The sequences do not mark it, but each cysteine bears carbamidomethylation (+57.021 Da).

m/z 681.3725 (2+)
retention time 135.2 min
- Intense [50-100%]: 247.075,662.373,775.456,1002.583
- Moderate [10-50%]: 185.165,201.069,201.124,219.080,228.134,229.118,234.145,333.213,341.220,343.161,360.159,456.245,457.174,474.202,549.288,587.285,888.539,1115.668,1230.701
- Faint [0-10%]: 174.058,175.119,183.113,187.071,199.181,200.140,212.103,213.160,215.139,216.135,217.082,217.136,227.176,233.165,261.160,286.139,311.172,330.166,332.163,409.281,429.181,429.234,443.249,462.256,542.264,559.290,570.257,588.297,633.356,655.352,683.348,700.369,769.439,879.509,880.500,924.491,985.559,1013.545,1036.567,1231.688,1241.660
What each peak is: IS-18 internal at 183.113, LI-28 internal at 199.181, IN-28 internal at 200.140, IS internal at 201.124, y2-18 at 216.135, SE internal at 217.082, a2 at 219.080, LI internal at 227.176, IN internal at 228.134, DI internal at 229.118, y2 at 234.145, b2 at 247.075, ISE internal at 330.166, a3 at 332.163, y3 at 333.213, INL internal at 341.220, DIN internal at 343.161, b3 at 360.159, ISEV internal at 429.234, IISE internal at 443.249, DINL internal at 456.245, b4-17 at 457.174, y4 at 462.256, b4 at 474.202, y5 at 549.288, a5 at 559.290, b5-17 at 570.257, b5 at 587.285, y6 at 662.373, b6-17 at 683.348, b6 at 700.369, y7 at 775.456, y8 at 888.539, y9-17 at 985.559, y9 at 1002.583, y10 at 1115.668, y11 at 1230.701
Candidate peptides:
1. MDINLIISEVSK - 99%
Theoretical neutral mass: 1360.7272 Da
Intensity explained: 81%
Bond coverage: 10 of 11
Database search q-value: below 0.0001
Taxon: Aquifex aeolicus
Neutral mass: 1360.730 Da

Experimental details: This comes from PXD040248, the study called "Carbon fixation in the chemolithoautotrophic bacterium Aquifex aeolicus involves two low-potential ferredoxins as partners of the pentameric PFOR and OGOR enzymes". Taxonomy: Aquifex aeolicus. Proteins were subjected to digestion with trypsin. MS/MS on Q Exactive, fragmentation by HCD.